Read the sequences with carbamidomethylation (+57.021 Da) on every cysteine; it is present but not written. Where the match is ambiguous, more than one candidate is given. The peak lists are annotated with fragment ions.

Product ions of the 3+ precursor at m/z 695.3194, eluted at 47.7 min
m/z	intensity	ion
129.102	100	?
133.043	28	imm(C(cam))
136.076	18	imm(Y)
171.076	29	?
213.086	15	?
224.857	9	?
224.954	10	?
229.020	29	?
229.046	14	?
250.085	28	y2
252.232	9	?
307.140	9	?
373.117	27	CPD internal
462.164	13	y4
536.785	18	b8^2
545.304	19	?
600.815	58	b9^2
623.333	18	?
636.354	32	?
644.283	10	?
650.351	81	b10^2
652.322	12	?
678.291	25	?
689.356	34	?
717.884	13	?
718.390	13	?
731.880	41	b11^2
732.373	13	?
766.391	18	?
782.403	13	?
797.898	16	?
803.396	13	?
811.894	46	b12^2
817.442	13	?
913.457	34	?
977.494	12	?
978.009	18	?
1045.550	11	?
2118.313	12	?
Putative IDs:
* KRFVFHQEQVYCPDCA, probability 90%
PTMs: only the fixed ones
Elemental formula: C92H134N26O26S2
Calculated mass: 2082.9404 Da
Precursor error: -1.9 ppm
Share of listed intensity explained: 39%
Cleavages seen: 6 of 15
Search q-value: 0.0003

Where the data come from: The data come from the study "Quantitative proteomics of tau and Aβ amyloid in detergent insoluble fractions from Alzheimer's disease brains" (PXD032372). The specimen is from Homo sapiens. Conditions of this sample: material: frontal cortex; clinical group: Alzheimer's disease. Proteins were subjected to digestion with Lys-N. The measurements used Orbitrap Eclipse as the mass spectrometer and HCD for fragmentation.